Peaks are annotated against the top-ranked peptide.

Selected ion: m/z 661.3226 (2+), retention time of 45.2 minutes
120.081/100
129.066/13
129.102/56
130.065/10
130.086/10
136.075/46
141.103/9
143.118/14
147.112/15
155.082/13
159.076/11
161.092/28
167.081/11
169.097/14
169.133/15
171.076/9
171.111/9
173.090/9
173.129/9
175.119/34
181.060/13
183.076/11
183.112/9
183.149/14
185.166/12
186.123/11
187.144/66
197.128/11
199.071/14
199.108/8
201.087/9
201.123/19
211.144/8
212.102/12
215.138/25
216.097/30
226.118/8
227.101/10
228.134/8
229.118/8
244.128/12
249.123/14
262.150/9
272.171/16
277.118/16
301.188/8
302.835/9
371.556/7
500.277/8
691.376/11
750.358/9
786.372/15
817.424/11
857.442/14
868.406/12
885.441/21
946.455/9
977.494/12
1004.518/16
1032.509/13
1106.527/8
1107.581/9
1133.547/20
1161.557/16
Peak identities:
- 161.092: y(2) +AA
- 977.494: y(9)
- 216.097: b(2) +TN
- 786.372: b(7)
- 885.441: b(8) +V
- 1032.509: b(9) +F
- 1161.557: b(10) +E
- 199.071: b(2)-NH3
- 868.406: b(8)-NH3
- 857.442: a(8)
- 1004.518: a(9)
- 120.081: imm. F
Top candidate: TNEGVREVFEAA
Conf.: 0.99
Alternatives: -
PTMs: none; Chemical formula: C56H88N16O21; Calculated mass: 1320.6310 Da; Share of listed intensity explained: 28%; Backbone bonds with an ion: 6 of 11; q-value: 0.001; Measured neutral mass: 1320.631 Da; Termini: one end was not made by the enzyme

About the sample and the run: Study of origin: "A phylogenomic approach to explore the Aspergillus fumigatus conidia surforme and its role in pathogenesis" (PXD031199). The sample: material: conidial surface peptides (trypsin shaving); medium: potato dextrose agar. Peptides were generated by digestion with trypsin. These spectra were measured on Q Exactive HF.